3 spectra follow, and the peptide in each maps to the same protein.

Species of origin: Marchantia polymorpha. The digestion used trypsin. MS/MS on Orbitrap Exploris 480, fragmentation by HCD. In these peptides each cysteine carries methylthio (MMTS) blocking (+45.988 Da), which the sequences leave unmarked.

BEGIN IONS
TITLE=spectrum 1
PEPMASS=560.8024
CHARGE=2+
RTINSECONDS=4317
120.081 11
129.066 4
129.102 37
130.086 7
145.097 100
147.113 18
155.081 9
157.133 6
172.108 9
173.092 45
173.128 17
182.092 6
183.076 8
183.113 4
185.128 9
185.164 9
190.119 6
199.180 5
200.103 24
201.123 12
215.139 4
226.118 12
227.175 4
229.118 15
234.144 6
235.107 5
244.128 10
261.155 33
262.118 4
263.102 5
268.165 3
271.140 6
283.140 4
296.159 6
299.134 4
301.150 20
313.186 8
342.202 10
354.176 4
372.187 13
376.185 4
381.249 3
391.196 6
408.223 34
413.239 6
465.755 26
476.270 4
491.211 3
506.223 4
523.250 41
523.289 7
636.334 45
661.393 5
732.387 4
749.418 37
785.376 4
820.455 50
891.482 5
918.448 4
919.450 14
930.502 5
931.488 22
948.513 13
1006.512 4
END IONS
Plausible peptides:
1. TAQALLDFNK (confidence 0.99)
Annotated peaks:
| m/z | ion |
|---|---|
| 147.113 | y1 |
| 261.155 | y2 |
| 408.223 | y3 |
| 523.250 | y4 |
| 636.334 | y5 |
| 749.418 | y6 |
| 820.455 | y7 |
| 948.513 | y8 |
| 173.092 | b2 |
| 301.150 | b3 |
| 372.187 | b4 |
| 129.102 | y1-H2O |
| 130.086 | y1-NH3 |
| 244.128 | y2-NH3 |
| 391.196 | y3-NH3 |
| 506.223 | y4-NH3 |
| 732.387 | y6-NH3 |
| 930.502 | y8-H2O |
| 931.488 | y8-NH3 |
| 465.755 | y8-H2O++ |
| 155.081 | b2-H2O |
| 283.140 | b3-H2O |
| 354.176 | b4-H2O |
| 145.097 | a2 |
| 157.133 | internal-AL-CO |
| 172.108 | internal-AQ-CO |
| 185.128 | internal-AL |
| 199.180 | internal-LL-CO |
| 200.103 | internal-AQ |
| 201.123 | internal-LD-CO |
| 227.175 | internal-LL |
| 229.118 | internal-LD |
| 235.107 | internal-DF-CO |
| 262.118 | internal-FN |
| 263.102 | internal-DF |
| 271.140 | internal-AQA |
| 313.186 | internal-QAL |
| 342.202 | internal-LLD |
| 376.185 | internal-LDF |
| 413.239 | internal-ALLD |
| 120.081 | immonium F |

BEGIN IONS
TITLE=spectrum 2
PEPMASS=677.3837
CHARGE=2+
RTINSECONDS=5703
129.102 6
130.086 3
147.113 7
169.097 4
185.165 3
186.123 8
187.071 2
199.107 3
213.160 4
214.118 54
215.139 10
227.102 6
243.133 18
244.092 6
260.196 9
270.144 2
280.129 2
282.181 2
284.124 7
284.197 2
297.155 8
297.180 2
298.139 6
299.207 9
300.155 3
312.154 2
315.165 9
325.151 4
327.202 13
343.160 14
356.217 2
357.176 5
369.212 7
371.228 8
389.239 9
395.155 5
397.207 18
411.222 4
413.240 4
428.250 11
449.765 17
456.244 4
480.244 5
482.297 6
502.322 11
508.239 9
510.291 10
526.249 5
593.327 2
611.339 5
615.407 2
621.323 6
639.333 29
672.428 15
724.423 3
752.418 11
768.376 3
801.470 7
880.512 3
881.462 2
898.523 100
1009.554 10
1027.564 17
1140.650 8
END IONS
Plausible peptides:
1. GGVLEPEGLIEIK (confidence 0.99)
Annotated peaks:
| m/z | ion |
|---|---|
| 147.113 | y1 |
| 260.196 | y2 |
| 389.239 | y3 |
| 502.322 | y4 |
| 615.407 | y5 |
| 672.428 | y6 |
| 801.470 | y7 |
| 898.523 | y8 |
| 449.765 | y8++ |
| 1027.564 | y9 |
| 1140.650 | y10 |
| 214.118 | b3 |
| 327.202 | b4 |
| 456.244 | b5 |
| 129.102 | y1-H2O |
| 130.086 | y1-NH3 |
| 371.228 | y3-H2O |
| 880.512 | y8-H2O |
| 1009.554 | y9-H2O |
| 186.123 | a3 |
| 299.207 | a4 |
| 428.250 | a5 |
| 185.165 | internal-VL-CO |
| 187.071 | internal-EG |
| 199.107 | internal-EP-CO |
| 213.160 | internal-VL |
| 215.139 | internal-LE-CO |
| 227.102 | internal-EP |
| 243.133 | internal-LE |
| 284.124 | internal-PEG |
| 284.197 | internal-GLI |
| 300.155 | internal-EGL |
| 356.217 | internal-LIE |
| 397.207 | internal-PEGL |
| 413.240 | internal-EGLI |
| 510.291 | internal-PEGLI |
| 639.333 | internal-PEGLIE |

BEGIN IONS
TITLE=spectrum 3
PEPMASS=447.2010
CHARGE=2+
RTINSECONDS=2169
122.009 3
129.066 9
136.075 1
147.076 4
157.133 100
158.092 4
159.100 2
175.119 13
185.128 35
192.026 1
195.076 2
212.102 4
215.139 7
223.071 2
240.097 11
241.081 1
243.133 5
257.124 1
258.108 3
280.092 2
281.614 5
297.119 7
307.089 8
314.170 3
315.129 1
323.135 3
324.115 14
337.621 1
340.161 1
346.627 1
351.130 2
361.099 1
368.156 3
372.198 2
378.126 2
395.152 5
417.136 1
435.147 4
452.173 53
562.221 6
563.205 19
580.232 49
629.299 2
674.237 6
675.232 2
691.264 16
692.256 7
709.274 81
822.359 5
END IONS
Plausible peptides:
1. ALEQGACR (confidence 0.99)
Annotated peaks:
| m/z | ion |
|---|---|
| 175.119 | y1 |
| 324.115 | y2 |
| 395.152 | y3 |
| 452.173 | y4 |
| 580.232 | y5 |
| 709.274 | y6 |
| 822.359 | y7 |
| 185.128 | b2 |
| 314.170 | b3 |
| 158.092 | y1-NH3 |
| 307.089 | y2-NH3 |
| 378.126 | y3-NH3 |
| 435.147 | y4-NH3 |
| 563.205 | y5-NH3 |
| 691.264 | y6-H2O |
| 346.627 | y6-NH3++ |
| 157.133 | a2 |
| 129.066 | internal-GA |
| 215.139 | internal-LE-CO |
| 240.097 | internal-EQ-H2O |
| 243.133 | internal-LE |
| 257.124 | internal-QGA |
| 258.108 | internal-EQ |
| 297.119 | internal-EQG-H2O |
| 315.129 | internal-EQG |

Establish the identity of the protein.
Uncharacterized protein (AXG93_399s1250, A0A176WL04).